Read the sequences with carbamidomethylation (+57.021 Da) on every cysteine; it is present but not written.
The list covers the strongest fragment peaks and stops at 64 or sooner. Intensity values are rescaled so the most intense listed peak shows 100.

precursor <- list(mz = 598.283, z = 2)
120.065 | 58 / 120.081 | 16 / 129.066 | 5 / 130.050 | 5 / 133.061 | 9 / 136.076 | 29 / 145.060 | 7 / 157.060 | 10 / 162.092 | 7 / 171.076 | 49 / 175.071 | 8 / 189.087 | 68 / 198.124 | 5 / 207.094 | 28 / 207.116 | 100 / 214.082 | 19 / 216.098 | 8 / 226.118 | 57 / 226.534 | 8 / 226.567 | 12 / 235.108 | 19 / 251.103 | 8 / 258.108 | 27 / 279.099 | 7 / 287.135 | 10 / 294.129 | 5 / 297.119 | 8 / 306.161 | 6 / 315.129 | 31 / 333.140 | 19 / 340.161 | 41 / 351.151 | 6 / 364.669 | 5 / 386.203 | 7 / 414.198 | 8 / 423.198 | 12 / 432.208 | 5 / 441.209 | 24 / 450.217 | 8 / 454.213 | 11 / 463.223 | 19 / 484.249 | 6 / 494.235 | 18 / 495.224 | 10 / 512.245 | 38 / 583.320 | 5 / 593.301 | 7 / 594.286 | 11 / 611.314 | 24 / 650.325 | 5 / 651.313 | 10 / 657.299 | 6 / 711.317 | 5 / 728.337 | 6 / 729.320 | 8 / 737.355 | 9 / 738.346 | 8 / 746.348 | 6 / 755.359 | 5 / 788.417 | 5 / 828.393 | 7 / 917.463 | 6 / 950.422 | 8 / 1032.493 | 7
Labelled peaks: y1 (133.061) | Y immonium (136.076) | a2 (251.103) | b2 (279.099) | y7-NH3 2+ (386.203) | y7 (788.417) | y8 (917.463) | b8 (950.422) | y9 (1032.493)
Ranking:
  YDETGRIDLN (0.60)
  other (0.40)

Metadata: Sample organism: Fervidobacterium changbaicum. Sample details: strain: CBS-1; genome: CP026721. Proteins were proteolysed with trypsin. MS/MS acquired on Orbitrap Exploris 480.